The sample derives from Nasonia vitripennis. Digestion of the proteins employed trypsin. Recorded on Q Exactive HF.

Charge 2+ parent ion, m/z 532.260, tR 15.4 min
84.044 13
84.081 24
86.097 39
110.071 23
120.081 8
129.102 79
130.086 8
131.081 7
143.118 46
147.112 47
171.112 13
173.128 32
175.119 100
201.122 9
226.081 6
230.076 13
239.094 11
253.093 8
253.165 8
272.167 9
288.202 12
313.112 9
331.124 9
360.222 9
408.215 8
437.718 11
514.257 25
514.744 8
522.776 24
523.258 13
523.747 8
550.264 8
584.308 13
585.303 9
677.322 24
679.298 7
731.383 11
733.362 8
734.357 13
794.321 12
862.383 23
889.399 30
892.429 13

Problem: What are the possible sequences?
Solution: IRDEYPDR (confidence 99%)

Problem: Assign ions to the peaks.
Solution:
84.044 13 imm. E-H2O
84.081 24 none
86.097 39 imm. L/I
110.071 23 none
120.081 8 none
129.102 79 none
130.086 8 none
131.081 7 none
143.118 46 none
147.112 47 none
171.112 13 none
173.128 32 none
175.119 100 y1
201.122 9 none
226.081 6 none
230.076 13 none
239.094 11 none
253.093 8 none
253.165 8 b2-NH3
272.167 9 none
288.202 12 none
313.112 9 none
331.124 9 none
360.222 9 none
408.215 8 none
437.718 11 none
514.257 25 b4
514.744 8 none
522.776 24 none
523.258 13 p-H2O^2
523.747 8 p-NH3^2
550.264 8 y4
584.308 13 none
585.303 9 none
677.322 24 b5
679.298 7 y5
731.383 11 none
733.362 8 none
734.357 13 none
794.321 12 y6
862.383 23 none
889.399 30 b7
892.429 13 none
Another precursor seems to contribute: DNTFSHNVK/2 at m/z 531.25, with y1 147.112, b2 230.076, b3 331.124, y3 360.222, y5 584.308, y6 731.383